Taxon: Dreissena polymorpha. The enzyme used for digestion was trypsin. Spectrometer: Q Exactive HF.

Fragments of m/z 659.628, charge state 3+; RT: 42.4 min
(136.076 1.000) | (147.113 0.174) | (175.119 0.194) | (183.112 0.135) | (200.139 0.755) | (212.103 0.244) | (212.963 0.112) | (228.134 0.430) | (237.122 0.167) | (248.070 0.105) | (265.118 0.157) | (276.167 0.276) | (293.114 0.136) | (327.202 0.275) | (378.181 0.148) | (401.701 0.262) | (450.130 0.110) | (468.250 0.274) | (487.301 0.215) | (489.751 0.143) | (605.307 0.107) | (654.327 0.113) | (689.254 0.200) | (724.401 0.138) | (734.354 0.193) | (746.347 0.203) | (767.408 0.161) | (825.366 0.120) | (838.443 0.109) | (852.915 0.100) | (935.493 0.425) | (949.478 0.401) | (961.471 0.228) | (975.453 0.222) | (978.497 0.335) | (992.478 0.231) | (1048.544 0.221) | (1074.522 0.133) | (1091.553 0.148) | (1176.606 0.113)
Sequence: not identified
Precursor neutral mass: 1975.862 Da